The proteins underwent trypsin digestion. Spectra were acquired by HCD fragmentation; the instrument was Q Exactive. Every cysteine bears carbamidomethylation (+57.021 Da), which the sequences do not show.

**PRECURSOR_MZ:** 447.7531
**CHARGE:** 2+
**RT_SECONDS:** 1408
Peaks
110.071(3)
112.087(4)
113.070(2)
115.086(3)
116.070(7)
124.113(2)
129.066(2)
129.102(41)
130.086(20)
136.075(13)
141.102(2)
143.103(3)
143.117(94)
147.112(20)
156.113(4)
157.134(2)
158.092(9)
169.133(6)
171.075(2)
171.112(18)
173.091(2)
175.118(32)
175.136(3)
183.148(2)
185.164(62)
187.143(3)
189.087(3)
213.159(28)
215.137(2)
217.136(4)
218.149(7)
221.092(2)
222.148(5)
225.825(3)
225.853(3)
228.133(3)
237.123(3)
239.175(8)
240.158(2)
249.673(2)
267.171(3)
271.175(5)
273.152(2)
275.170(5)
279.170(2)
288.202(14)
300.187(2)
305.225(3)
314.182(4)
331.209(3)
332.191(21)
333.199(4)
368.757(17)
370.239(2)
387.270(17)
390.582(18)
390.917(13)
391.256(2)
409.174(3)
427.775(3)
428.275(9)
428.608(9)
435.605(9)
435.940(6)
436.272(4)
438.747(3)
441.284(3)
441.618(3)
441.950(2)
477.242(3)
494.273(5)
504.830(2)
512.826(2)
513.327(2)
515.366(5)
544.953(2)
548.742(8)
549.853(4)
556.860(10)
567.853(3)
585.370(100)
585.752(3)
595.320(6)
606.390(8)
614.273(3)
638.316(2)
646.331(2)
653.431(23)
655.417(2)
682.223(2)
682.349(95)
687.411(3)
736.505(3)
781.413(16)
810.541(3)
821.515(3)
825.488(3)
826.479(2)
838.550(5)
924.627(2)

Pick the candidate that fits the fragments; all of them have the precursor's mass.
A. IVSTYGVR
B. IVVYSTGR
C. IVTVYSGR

Answer: A

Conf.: 0.99
Peak identities: 112.087 = imm R-NH3, 136.075 = imm Y, 158.092 = y1-NH3, 175.118 = y1, 185.164 = a2, 213.159 = b2, 300.187 = b3, 314.182 = y3-NH3, 331.209 = y3, 438.747 = prec-H2O(2+), 477.242 = y4-NH3, 494.273 = y4, 595.320 = y5, 682.349 = y6, 781.413 = y7